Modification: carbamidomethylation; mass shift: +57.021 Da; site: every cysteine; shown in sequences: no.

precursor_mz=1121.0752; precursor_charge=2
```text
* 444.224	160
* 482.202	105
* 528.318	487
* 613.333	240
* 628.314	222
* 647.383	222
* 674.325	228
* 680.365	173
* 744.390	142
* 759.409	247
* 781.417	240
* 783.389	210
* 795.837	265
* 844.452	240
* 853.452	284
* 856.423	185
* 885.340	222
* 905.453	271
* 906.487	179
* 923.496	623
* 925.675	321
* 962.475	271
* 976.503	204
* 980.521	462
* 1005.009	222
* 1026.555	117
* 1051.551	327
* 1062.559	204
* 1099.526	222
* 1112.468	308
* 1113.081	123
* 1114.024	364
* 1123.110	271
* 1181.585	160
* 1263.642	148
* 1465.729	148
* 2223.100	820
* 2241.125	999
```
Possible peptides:
* AFLTLTEEGVEAGAATSLAFSR - highly likely, 90%
Modifications: none
Formula: C99H157N25O34
Mass error: +1.5 ppm
Matched intensity: 40%
Measured neutral mass: 2240.136 Da
Order not shown by the fragments: A1-T6, V10-E11, S17-R22
Annotation:
680.365 → y6
781.417 → y7
923.496 → y9
980.521 → y10
1051.551 → y11
1465.729 → y15
647.383 → b6
905.453 → b8
962.475 → b9
528.318 → b5-H2O
2241.125 → precursor

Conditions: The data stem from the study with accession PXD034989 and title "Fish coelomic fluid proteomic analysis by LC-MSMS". For digestion, trypsin was used. Acquired on timsTOF Pro.